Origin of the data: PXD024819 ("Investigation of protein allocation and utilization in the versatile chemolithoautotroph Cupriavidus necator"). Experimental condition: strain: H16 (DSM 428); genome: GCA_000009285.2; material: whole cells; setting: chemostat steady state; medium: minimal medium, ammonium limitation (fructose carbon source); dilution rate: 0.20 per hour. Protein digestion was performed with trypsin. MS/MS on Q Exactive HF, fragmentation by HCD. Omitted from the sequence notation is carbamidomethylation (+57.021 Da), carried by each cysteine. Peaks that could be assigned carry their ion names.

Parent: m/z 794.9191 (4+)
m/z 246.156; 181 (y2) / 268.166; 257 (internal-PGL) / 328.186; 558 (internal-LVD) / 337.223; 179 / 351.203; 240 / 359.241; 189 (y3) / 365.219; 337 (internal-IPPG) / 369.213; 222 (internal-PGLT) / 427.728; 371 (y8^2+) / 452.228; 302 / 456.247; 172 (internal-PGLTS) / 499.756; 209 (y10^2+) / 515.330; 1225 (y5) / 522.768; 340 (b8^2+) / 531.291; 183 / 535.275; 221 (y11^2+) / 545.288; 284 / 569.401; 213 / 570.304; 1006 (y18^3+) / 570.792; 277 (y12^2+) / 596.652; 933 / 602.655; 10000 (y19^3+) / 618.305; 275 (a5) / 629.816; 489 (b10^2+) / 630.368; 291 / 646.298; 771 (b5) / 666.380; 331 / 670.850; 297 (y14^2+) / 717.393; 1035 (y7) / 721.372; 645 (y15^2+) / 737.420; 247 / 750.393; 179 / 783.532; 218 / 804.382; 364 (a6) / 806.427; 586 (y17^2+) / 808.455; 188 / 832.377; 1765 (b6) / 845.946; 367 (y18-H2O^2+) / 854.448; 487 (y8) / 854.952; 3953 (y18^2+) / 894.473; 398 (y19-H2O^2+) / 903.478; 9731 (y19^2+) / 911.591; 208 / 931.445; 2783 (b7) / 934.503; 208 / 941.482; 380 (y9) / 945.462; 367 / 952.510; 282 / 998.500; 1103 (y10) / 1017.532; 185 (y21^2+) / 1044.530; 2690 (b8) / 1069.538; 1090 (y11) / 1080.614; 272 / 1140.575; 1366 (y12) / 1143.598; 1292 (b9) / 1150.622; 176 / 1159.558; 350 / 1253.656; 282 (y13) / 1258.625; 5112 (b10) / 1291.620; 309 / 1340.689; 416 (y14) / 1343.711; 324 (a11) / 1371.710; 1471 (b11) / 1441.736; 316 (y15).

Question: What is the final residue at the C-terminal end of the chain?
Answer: Residue: arginine (R).

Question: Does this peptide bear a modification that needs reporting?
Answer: No, nothing to report.

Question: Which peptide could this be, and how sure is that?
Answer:
- VDFFHWVLVDIPPGLTSIAAGSHSDGVIAR | 99%

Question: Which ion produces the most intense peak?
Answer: The signal at m/z 602.655 corresponds to y19^3+, namely the last 19 residues (PPGLTSIAAGSHSDGVIAR), charge 3+.

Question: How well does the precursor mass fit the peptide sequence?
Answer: The calculated value is m/z 794.9186, and the resulting error is +0.6 ppm.

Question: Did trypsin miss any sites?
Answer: None.

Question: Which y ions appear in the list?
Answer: y2, y3, y5, y7, y8, y9, y10, y11, y12, y13, y14, y15, y17, y18, y19 and y21.